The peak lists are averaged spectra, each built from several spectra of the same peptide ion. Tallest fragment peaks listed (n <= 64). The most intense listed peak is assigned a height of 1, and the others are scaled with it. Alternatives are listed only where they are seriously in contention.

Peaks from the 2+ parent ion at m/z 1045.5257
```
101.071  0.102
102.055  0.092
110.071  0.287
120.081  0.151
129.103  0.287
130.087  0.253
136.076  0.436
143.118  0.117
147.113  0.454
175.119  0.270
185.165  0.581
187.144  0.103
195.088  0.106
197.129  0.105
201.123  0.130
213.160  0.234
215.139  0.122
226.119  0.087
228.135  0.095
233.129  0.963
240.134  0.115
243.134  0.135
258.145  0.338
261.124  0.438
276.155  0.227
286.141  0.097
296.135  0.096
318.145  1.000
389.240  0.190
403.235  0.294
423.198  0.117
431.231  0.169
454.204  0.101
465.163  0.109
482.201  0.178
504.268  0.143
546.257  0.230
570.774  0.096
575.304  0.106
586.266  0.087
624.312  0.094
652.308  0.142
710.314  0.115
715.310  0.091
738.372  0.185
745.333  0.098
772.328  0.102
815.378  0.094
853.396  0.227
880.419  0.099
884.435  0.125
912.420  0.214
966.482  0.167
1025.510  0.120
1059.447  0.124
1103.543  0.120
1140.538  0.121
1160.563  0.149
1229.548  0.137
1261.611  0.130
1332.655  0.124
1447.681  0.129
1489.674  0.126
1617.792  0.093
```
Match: IVPYGIDATGHIDYADLEK, probability 99%
Mods: none | Formula: C95H144N22O31 | Calculated mass: 2089.0368 Da | Explained intensity: 55% | Cleavages seen: 15 of 18 | Protein match: Serine hydroxymethyltransferase (glyA, P0A825) | Residues whose order the peaks leave open: I1-V2, P3-Y4, G5-I6
What each peak is:
mz,ion
102.055,imm E
110.071,imm H
129.103,y1-H2O
130.087,y1-NH3
136.076,imm Y
147.113,y1
185.165,a2
213.160,b2
258.145,y2-H2O
276.155,y2
286.141,internal GID
296.135,internal TGH
318.145,internal PYG
389.240,y3
423.198,internal GHID
431.231,internal PYGI
465.163,internal DYAD
504.268,y4
546.257,internal PYGID
575.304,y5
738.372,y6
853.396,y7
966.482,y8
1103.543,y9
1160.563,y10
1261.611,y11
1332.655,y12
1447.681,y13
1617.792,y15

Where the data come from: The sample was taken from Escherichia coli. Tandem mass spectra were obtained by HCD.